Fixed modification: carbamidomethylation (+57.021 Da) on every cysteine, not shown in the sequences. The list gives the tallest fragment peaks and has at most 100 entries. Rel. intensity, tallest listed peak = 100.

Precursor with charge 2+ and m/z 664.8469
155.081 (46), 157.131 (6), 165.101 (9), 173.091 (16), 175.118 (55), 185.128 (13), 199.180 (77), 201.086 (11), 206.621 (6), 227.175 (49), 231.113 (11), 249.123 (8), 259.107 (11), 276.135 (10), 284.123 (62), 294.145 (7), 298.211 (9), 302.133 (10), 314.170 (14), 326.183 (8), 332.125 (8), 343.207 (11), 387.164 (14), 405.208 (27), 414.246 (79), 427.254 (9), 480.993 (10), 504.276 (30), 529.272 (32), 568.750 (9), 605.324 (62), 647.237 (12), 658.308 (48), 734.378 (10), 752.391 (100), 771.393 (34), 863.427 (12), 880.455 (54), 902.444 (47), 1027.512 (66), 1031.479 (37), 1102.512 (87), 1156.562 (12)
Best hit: LLAEMLEDAPAR, confident, 99%
Modified residues: none; Monoisotopic mass: 1327.6806 Da; Precursor error: -1.0 ppm; Intensity explained: 56%; Cleavages seen: 9 of 11; Protein match: UDP-glucose:(Heptosyl) LPS alpha 1,3-glucosyltransferase WaaG (waaG, Q9HUF6); Protein positions: 330-341; Taxon: Pseudomonas aeruginosa; Order not fixed by the main ion series: P10-A11
Fragment matches: 175.118 y1, 343.207 y3, 414.246 y4, 529.272 y5, 658.308 y6, 771.393 y7, 902.444 y8, 1031.479 y9, 1102.512 y10, 227.175 b2, 298.211 b3, 427.254 b4, 326.183 y3-17, 199.180 a2, 157.131 int LA-28, 185.128 int LA, 201.086 int AE, 284.123 int DAP, 314.170 int LAE, 332.125 int AEM
Likely also present: ATEFQFTVTER, charge 2, m/z 664.82; its peaks: 173.091 b2, 302.133 b3, 405.208 y3, 504.276 y4, 605.324 y5, 752.391 y6, 880.455 y7, 1027.512 y8, 1156.562 y9

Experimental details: This sample is of Pseudomonas aeruginosa PAO1 origin. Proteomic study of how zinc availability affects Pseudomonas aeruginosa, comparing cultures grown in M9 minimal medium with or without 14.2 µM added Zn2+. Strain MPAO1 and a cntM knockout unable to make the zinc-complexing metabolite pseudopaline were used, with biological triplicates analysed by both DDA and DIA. Conditions of this sample: material: cells; medium: M9 minimal medium; time: 16 h (mid-log phase). Enzyme: trypsin. Source instrument: Q Exactive.